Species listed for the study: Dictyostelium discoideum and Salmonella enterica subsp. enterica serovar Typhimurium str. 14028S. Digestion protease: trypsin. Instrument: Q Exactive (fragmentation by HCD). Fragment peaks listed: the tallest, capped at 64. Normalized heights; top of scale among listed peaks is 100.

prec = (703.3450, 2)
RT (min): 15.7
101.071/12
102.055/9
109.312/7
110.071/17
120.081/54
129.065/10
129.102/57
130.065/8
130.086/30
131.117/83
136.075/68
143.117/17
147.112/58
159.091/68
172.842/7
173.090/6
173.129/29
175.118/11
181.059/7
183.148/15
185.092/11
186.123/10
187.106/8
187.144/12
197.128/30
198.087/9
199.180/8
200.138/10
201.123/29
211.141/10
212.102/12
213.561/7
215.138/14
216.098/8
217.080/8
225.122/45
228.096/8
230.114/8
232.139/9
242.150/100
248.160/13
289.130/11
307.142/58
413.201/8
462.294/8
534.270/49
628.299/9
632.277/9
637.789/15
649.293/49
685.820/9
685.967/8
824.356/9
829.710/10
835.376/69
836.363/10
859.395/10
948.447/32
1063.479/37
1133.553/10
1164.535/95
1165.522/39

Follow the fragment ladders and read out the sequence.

For precursor m/z 703.3450 and charge 2+: neutral mass 1404.675 Da.

y-ion series, C-terminus onward, starting at 19.018 (water plus a proton):
y1 147.112: +128.094 = K
y2 307.142: +160.030 = C(+57.02)
y4 534.270: +227.128 = a gap that may be A + R, or L/I + N, or Q + V (this step gives no order)
y5 649.293: +115.023 = D
y6 835.376: +186.083 = W
y7 948.447: +113.071 = L/I
y8 1063.479: +115.032 = D
y9 1164.535: +101.056 = T
From the last y ion to the intact peptide (MH+): 241.15 = a gap that may be L/I + Q (this step gives no order)

Result: {241.15}TDLWD{227.128}C(cam)K, incomplete where a mass is shown. Each L may be isoleucine.

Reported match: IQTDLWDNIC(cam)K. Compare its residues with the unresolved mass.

IQ weighs 241.143, for the gap of 241.15.
NI weighs 227.127, for the gap of 227.128.
Total: 1404.671 Da calculated, 1404.675 Da from the precursor.

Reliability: 0.99
Assignments: 101.071 immonium Q; 129.102 y1-H2O; 130.086 y1-NH3; 147.112 y1; 159.091 immonium W; 212.102 internal-QT-H2O; 217.080 internal-TD; 225.122 b2-NH3; 230.114 internal-QT; 242.150 b2; 289.130 y2-H2O; 307.142 y2; 534.270 y4; 632.277 y5-NH3; 637.789 y10-H2O(2+); 649.293 y5; 835.376 y6; 948.447 y7; 1063.479 y8; 1164.535 y9